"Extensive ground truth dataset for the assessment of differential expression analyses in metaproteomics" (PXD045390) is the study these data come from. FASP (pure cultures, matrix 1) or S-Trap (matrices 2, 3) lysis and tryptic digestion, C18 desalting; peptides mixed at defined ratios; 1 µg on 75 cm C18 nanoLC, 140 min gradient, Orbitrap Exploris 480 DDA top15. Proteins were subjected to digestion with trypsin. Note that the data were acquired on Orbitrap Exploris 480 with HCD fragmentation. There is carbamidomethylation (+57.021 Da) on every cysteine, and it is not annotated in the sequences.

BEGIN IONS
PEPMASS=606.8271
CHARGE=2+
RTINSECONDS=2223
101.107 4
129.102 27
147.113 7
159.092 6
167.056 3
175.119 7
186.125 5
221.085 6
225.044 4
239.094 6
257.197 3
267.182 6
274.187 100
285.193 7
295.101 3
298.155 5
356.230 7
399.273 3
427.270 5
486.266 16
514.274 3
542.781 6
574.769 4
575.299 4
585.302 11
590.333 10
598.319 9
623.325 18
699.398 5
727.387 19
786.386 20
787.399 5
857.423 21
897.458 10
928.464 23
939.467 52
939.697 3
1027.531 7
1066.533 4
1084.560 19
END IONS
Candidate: KGVAAYHPDVR (99%)
Elemental formula: C54H85N17O15 | Explained intensity: 78% | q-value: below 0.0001 | Observed mass: 1211.640 Da
Peak annotations:
a1+: 101.107
y1+: 175.119
b2+: 186.125
a3+: 257.197
b3-H2O+: 267.182
y2+: 274.187
b3+: 285.193
b4+: 356.230
a5+: 399.273
b5+: 427.270
y4+: 486.266
y9++: 514.274
y10++: 542.781
b6+: 590.333
precursor-NH3++: 598.319
y5+: 623.325
a7+: 699.398
b7+: 727.387
y6+: 786.386
y7+: 857.423
y8+: 928.464
b9+: 939.467
y9+: 1027.531
y10-H2O+: 1066.533
y10+: 1084.560